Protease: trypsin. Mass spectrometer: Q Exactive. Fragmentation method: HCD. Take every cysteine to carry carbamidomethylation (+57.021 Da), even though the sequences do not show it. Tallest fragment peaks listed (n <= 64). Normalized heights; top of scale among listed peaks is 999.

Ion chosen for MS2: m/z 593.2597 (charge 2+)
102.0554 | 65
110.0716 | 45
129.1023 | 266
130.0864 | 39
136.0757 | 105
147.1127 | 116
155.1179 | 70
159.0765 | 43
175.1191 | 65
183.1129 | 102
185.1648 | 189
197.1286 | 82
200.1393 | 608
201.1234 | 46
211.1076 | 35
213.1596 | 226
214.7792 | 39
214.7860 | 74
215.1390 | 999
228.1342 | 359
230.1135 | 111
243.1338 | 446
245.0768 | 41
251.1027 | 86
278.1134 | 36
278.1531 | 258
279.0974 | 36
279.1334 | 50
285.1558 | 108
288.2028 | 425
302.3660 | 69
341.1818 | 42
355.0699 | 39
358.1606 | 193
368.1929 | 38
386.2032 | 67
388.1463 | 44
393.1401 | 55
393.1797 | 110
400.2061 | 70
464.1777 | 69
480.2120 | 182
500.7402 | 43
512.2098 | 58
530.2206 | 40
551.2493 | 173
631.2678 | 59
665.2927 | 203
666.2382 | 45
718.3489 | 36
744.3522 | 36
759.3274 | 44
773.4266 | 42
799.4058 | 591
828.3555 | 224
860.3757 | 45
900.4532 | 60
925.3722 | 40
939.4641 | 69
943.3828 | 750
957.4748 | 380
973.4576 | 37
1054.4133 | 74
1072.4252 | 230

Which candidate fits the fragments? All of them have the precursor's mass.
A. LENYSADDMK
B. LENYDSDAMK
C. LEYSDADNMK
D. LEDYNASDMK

LEDYNASDMK, listed as D.

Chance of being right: 99%
Ions assigned: y1 +K 147.11; y2 +M 278.15; y3 +D 393.18; y4 +S 480.21; y5 +A 551.25; y6 +N 665.29; y7 +Y 828.36; y8 +D 943.38; y9 +E 1072.43; b2 +LE 243.13; b3 +D 358.16; y1-H2O 129.10; y1-NH3 130.09; y8-H2O 925.37; y9-H2O 1054.41; a2 215.14; int(AS) 159.08; int(ED) 245.08; int(DY-CO) 251.10; int(YN) 278.11; int(DY) 279.10; int(NASD) 388.15; int(DYN) 393.14; int(DYNA) 464.18; immonium E 102.06; immonium Y 136.08